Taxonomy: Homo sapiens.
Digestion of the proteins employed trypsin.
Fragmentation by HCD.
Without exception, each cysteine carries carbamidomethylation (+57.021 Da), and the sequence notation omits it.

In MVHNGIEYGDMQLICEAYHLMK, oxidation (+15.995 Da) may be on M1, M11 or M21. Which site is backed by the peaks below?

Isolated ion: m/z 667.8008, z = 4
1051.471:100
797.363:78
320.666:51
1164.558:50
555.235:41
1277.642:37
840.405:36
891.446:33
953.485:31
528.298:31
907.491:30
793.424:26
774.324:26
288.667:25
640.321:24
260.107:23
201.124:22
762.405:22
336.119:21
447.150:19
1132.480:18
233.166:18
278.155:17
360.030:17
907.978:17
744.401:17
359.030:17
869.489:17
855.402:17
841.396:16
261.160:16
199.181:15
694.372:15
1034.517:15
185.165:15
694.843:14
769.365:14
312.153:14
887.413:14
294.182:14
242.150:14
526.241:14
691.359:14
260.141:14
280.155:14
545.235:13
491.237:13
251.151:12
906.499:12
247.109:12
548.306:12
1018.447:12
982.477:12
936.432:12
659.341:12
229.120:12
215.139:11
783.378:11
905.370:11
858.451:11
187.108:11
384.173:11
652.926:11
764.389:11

M1 carries the modification: M[Oxidation]VHNGIEYGDMQLICEAYHLMK. The fragment evidence, b5 at 555.235, b7 at 797.363 and b10 at 1132.480, agrees with M1 but not with M11. Checked against b7 at 797.363, y8 at 1051.471 and y9 at 1164.558: M1 fits, no fit for M21.

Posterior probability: 0.90
Ion assignments:
mz,ion
1051.47,y8
797.36,b7
1164.56,y9
555.24,b5
1277.64,y10
891.45,y7
528.30,y4
762.41,y6
336.12,int(YGD)
1132.48,b10
278.16,y2
694.84,y11-17^2
769.37,a7
526.24,y8^2
691.36,y5
491.24,b5-64
247.11,b2
936.43,y15^2
384.17,b3